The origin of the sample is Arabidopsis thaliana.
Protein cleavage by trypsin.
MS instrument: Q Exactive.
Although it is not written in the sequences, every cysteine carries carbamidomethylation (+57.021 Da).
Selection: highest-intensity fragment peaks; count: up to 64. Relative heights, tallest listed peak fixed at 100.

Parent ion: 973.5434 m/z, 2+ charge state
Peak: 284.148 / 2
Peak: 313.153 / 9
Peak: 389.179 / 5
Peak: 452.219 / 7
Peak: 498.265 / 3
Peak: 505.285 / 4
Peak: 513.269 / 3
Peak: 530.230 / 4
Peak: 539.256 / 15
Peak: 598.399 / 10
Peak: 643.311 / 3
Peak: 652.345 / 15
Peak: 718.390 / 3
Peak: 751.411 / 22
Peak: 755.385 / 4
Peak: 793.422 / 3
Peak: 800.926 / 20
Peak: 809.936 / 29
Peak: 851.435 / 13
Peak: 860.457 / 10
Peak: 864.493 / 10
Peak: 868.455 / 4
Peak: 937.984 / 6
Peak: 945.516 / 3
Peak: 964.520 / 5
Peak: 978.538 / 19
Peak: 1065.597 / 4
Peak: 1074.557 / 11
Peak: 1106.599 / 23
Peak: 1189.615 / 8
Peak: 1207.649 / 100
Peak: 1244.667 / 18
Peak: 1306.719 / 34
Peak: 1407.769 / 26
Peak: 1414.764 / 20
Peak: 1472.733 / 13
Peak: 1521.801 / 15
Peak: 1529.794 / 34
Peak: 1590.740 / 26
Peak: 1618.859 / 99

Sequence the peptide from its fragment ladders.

Neutral precursor mass: 1945.072 Da, from m/z 973.5434 at charge 2+.

Reading from the C-terminal end, the y series starts at water plus a proton (19.018):
y 452.219: +433.201 = a gap, left open
y 539.256: +87.037 = S
y 652.345: +113.089 = L/I
y 751.411: +99.066 = V
y 864.493: +113.082 = L/I
y 978.538: +114.045 = N
y 1106.599: +128.061 = Q
y 1207.649: +101.050 = T
y 1306.719: +99.070 = V
y 1407.769: +101.050 = T
y 1521.801: +114.032 = N
y 1618.859: +97.058 = P
Last y -> MH+ (whole peptide): 327.22 = a gap, left open

So far the sequence reads [327.22]PNTVTQNLVLS[433.201], with masses in place of the unread parts. Any L could be I.

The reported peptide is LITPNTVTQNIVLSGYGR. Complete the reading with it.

327.22: LIT, 327.216 by calculation
433.201: GYGR, 433.207 by calculation
Calculated mass 1945.063 Da; observed 1945.072 Da.

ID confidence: 99%
Interpreted peaks: internal-TPN (313.15) | y4 (452.22) | internal-PNTVT (513.27) | y5 (539.26) | y6 (652.35) | y7 (751.41) | y15-H2O++ (800.93) | y15++ (809.94) | y16-H2O++ (851.44) | y16++ (860.46) | y8 (864.49) | precursor-H2O++ (964.52) | y9 (978.54) | y10 (1106.60) | y11-H2O (1189.62) | y11 (1207.65) | y12 (1306.72) | y13 (1407.77) | y14 (1521.80) | y15 (1618.86)